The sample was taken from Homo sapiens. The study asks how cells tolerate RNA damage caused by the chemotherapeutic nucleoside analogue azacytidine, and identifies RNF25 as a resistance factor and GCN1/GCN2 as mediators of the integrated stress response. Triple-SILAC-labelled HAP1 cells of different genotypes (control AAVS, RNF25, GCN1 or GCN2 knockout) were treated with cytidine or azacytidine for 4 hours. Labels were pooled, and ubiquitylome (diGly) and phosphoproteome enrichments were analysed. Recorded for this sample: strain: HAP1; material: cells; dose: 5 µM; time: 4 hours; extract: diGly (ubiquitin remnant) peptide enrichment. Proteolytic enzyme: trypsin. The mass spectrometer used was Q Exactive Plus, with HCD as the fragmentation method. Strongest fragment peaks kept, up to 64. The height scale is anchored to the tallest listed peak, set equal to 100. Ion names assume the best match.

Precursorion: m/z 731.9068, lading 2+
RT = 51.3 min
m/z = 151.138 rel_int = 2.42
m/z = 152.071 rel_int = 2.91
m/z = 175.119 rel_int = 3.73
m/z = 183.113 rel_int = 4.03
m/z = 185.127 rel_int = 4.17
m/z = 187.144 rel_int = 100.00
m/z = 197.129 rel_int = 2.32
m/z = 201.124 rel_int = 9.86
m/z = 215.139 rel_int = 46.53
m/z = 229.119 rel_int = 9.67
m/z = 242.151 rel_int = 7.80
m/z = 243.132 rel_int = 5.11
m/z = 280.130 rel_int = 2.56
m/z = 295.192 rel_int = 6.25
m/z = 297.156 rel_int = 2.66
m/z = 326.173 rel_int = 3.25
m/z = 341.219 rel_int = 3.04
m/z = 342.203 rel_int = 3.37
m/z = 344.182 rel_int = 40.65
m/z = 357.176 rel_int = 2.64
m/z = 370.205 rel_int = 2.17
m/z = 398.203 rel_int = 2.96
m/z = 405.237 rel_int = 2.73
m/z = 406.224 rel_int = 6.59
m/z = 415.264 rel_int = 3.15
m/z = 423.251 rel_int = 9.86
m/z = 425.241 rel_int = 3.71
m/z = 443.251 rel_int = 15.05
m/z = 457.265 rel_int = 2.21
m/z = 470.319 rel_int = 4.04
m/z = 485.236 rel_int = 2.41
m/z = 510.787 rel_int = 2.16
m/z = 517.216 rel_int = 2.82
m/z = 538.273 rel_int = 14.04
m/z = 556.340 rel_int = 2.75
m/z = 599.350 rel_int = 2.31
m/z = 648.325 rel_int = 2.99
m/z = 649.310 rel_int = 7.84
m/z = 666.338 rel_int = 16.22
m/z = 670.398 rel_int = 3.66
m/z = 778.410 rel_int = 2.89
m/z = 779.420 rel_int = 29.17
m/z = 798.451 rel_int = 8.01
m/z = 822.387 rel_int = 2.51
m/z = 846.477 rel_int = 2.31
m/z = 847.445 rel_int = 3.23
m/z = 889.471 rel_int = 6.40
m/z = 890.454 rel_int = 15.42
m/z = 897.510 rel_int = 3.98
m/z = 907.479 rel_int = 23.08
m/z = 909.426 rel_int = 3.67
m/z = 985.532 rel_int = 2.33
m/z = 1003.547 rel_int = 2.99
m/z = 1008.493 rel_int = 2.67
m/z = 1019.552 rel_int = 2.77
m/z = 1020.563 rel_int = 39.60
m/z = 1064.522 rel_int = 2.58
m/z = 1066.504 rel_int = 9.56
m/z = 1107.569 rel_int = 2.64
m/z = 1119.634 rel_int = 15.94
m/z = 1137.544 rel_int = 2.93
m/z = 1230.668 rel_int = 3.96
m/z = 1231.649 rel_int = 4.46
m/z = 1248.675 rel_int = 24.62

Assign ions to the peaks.
151.138 y1, 295.192 y3, 423.251 y4, 538.273 y5, 666.338 y6, 779.420 y7, 907.479 y8, 1020.563 y9, 510.787 y9++, 1119.634 y10, 1248.675 y11, 215.139 b2, 344.182 b3, 443.251 b4, 556.340 b5, 405.237 y4-H2O, 406.224 y4-NH3, 648.325 y6-H2O, 649.310 y6-NH3, 889.471 y8-H2O, 890.454 y8-NH3, 1230.668 y11-H2O, 1231.649 y11-NH3, 197.129 b2-H2O, 326.173 b3-H2O, 425.241 b4-H2O, 187.144 a2, 201.124 internal EV-CO, 229.119 internal EV, 242.151 internal LQ, 243.132 internal IE, 341.219 internal VLQ, 342.203 internal IEV, 357.176 internal LQD, 485.236 internal QLQD

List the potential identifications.
1. TIEVLQLQDQGSK[Label:2H(4)] (prob. 99%)

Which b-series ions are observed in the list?
b2, b3, b4 and b5.